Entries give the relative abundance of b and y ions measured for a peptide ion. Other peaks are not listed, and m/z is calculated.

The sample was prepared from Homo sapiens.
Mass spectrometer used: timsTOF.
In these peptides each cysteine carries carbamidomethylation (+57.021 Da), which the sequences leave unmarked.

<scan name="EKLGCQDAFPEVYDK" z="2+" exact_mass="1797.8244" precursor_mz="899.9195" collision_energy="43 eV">
<mz_values>371.229 425.203 524.271 588.281 653.314 716.340 750.367 902.404 1049.472 1083.499 1275.567</mz_values>
<intensity_values>46.6 85.4 61.2 33.6 8.6 49.1 100.0 50.0 43.1 91.4 32.8</intensity_values>
<assignment>"b3" "y3" "y4" "b5" "y5" "b6" "y6" "b8" "b9" "y9" "b11"</assignment>
</scan>

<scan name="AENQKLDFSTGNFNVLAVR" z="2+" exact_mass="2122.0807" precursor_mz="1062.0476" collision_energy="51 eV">
<mz_values>315.130 458.309 684.367 1090.600 1439.728</mz_values>
<intensity_values>100.0 71.1 67.0 81.4 26.8</intensity_values>
<assignment>"b3" "y4" "b6" "y10" "y13"</assignment>
</scan>

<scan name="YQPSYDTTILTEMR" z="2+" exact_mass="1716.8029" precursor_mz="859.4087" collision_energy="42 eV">
<mz_values>292.129 649.334 762.418 964.513 1242.604 1426.688</mz_values>
<intensity_values>94.7 67.4 27.4 100.0 53.7 84.2</intensity_values>
<assignment>"b2" "y5" "y6" "y8" "y10" "y12"</assignment>
</scan>

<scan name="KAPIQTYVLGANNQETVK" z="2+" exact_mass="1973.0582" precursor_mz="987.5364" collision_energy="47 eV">
<mz_values>347.229 410.276 476.271 538.335 639.382 802.446 832.416 901.514 960.474 1014.598 1073.559 1142.657 1172.627</mz_values>
<intensity_values>54.9 100.0 95.6 73.6 48.3 41.7 48.3 82.4 65.9 38.5 23.1 45.0 61.5</intensity_values>
<assignment>"y3" "b4" "y4" "b5" "b6" "b7" "y7" "b8" "y9" "b9" "y10" "b11" "y11"</assignment>
</scan>

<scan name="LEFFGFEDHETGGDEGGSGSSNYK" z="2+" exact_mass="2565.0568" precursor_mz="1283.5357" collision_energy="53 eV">
<mz_values>511.251 856.380 985.430 1100.449 1122.489 1251.532</mz_values>
<intensity_values>100.0 10.6 21.2 60.0 69.4 54.1</intensity_values>
<assignment>"y4" "y9" "b8" "y11" "b9" "b10"</assignment>
</scan>

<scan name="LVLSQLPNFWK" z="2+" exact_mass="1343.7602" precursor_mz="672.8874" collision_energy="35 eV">
<mz_values>213.160 326.244 333.192 413.276 480.261 541.334 594.303 654.419 691.356 804.440 932.499 1012.583 1019.531 1132.615</mz_values>
<intensity_values>95.6 31.7 22.9 65.0 6.0 37.2 55.2 51.4 100.0 72.7 5.5 23.5 58.4 35.5</intensity_values>
<assignment>"b2" "b3" "y2" "b4" "y3" "b5" "y4" "b6" "y5" "y6" "y7" "b9" "y8" "y9"</assignment>
</scan>

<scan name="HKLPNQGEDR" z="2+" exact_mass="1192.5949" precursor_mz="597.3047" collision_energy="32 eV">
<mz_values>266.161 290.146 379.245 476.210 590.341 604.269 718.311 815.364 904.464 928.448 1019.490 1056.543</mz_values>
<intensity_values>37.5 32.9 100.0 41.3 32.9 12.7 29.6 61.5 12.7 32.4 38.5 36.2</intensity_values>
<assignment>"b2" "y2" "b3" "y4" "b5" "y5" "y6" "y7" "b8" "y8" "b9" "y9"</assignment>
</scan>

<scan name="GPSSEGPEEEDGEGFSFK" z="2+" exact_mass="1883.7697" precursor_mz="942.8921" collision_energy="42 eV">
<mz_values>329.146 458.188 515.210 585.303 714.346 771.367 886.394 999.390 1015.437 1114.417 1300.481 1370.575 1427.596</mz_values>
<intensity_values>100.0 72.5 96.9 72.5 77.5 47.9 43.9 23.5 59.2 40.8 25.5 75.5 26.5</intensity_values>
<assignment>"b4" "b5" "b6" "y5" "y6" "y7" "y8" "b10" "y9" "b11" "b13" "y12" "y13"</assignment>
</scan>

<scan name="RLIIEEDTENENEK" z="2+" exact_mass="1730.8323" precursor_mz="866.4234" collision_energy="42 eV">
<mz_values>276.155 496.361 519.241 625.403 633.284 762.326 863.374 869.473 1099.563</mz_values>
<intensity_values>90.7 80.0 70.7 89.4 30.7 96.0 66.7 100.0 77.3</intensity_values>
<assignment>"y2" "b4" "y4" "b5" "y5" "y6" "y7" "b7" "b9"</assignment>
</scan>

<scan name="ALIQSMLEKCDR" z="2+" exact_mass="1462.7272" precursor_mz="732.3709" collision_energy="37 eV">
<mz_values>298.213 513.303 578.271 1038.471 1166.529</mz_values>
<intensity_values>74.4 30.2 73.2 100.0 61.6</intensity_values>
<assignment>"b3" "b5" "y4" "y8" "y9"</assignment>
</scan>

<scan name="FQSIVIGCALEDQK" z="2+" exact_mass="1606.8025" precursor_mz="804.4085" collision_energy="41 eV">
<mz_values>275.171 276.134 363.166 390.198 476.250 519.241 575.319 632.325 688.403 703.362 745.424 863.393 905.455 920.414 1033.498 1089.576 1132.567 1245.651 1332.683</mz_values>
<intensity_values>18.8 86.6 69.2 25.0 42.4 30.8 26.3 42.0 32.6 18.3 33.5 12.5 12.5 100.0 36.6 31.7 44.7 12.1 42.4</intensity_values>
<assignment>"y2" "b2" "b3" "y3" "b4" "y4" "b5" "y5" "b6" "y6" "b7" "y7" "b8" "y8" "y9" "b10" "y10" "y11" "y12"</assignment>
</scan>

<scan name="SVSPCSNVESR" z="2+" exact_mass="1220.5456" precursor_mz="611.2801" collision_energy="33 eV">
<mz_values>262.151 274.140 391.194 490.262 604.305 691.337 851.368 948.420 1035.452</mz_values>
<intensity_values>31.9 42.2 14.2 26.3 14.7 100.0 43.5 68.6 18.5</intensity_values>
<assignment>"y2" "b3" "y3" "y4" "y5" "y6" "y7" "y8" "y9"</assignment>
</scan>